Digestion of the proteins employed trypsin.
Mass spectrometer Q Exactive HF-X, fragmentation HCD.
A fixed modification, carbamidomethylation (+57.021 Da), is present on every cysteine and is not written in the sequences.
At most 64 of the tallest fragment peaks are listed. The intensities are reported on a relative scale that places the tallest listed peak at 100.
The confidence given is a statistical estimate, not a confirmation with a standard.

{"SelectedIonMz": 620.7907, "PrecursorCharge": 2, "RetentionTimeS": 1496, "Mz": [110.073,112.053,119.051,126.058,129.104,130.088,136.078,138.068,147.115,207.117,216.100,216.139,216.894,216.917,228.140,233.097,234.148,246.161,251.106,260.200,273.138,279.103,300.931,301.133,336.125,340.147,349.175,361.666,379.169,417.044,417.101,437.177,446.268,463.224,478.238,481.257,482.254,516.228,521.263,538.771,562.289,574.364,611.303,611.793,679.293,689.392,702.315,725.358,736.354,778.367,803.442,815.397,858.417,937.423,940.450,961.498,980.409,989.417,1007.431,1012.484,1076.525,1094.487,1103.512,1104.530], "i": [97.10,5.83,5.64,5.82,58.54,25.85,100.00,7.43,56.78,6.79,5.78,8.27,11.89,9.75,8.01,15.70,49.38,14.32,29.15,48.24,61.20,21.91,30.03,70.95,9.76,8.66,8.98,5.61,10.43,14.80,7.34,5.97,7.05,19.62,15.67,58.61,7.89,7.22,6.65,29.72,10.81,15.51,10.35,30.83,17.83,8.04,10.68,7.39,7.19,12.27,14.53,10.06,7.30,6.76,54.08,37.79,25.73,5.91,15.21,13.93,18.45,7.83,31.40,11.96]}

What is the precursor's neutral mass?
In daltons, 1239.567, from (m/z − 1.00728) × 2.

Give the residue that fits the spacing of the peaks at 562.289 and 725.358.
With a residue mass of 163.063, tyrosine (Y) matches the gap of 163.069.

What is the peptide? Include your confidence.
- HYSQYVNDSK 0.99

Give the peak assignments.
110.073 = H immonium, 129.104 = y1-18, 130.088 = y1-17, 136.078 = Y immonium, 147.115 = y1, 216.100 = internal SQ, 216.139 = y2-18, 233.097 = internal YS-18, 234.148 = y2, 251.106 = internal YS, 273.138 = a2, 301.133 = b2, 340.147 = b5^2+, 349.175 = y3, 463.224 = y4, 478.238 = internal SQYV, 516.228 = b4, 562.289 = y5, 611.793 = p-18^2+, 679.293 = b5, 725.358 = y6, 778.367 = b6, 940.450 = y8, 989.417 = b8-18, 1007.431 = b8, 1103.512 = y9
Likely also present: YDGTNDKGELK [z=2] - 260.200 = y2, 279.103 = b2, 336.125 = b3, 446.268 = y4, 574.364 = y5, 689.392 = y6, 980.409 = b9